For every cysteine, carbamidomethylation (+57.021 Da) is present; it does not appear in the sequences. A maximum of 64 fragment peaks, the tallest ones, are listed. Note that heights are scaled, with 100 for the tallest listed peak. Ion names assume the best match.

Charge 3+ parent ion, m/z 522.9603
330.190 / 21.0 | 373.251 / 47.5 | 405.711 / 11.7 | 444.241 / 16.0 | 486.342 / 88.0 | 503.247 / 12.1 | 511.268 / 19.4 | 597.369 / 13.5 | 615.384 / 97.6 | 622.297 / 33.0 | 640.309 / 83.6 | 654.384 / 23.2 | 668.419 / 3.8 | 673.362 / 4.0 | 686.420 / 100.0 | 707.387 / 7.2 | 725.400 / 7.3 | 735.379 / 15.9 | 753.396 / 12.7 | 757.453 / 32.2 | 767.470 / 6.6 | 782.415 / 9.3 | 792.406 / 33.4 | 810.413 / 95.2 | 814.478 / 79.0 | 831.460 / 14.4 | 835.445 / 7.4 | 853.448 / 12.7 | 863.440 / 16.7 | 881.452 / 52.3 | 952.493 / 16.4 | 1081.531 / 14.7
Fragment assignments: y3 at 373.251, y4 at 486.342, y5 at 615.384, y6 at 686.420, y7 at 757.453, y8 at 814.478, b4 at 511.268, b5 at 640.309, b6 at 753.396, b7 at 810.413, b7(2+) at 405.711, b8 at 881.452, b9 at 952.493, b10 at 1081.531, y5-H2O at 597.369, b3-H2O at 330.190, b5-H2O at 622.297, b6-H2O at 735.379, b7-H2O at 792.406, b8-H2O at 863.440, a6 at 725.400, a7 at 782.415, internal PIYE at 503.247
Sequence: HPIYELGAAELVVR (secure, 99%)
Mods: none | Molecular formula: C72H115N19O20 | Calculated mass: 1565.8566 Da | Share of listed intensity explained: 91% | Bond coverage: 8 of 13 | Neutral mass: 1565.859 Da | Residues the ladder does not order: H1-Y4, V12-R14

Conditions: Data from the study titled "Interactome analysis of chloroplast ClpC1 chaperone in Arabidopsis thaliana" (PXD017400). Material from Arabidopsis thaliana was analysed. In vivo substrate trapping of the chloroplast chaperone CLPC1 in Arabidopsis thaliana. Rosette leaf extracts from plants expressing STREPII-tagged CLPC1 wild type or a Walker B trap mutant were affinity purified and analysed by gel-slice LC-MS/MS to find enriched interactors. Experimental condition: material: rosette leaf, StrepTactin affinity eluate. Peptides were generated by digestion with trypsin. The mass spectrometer used for acquisition was Q Exactive.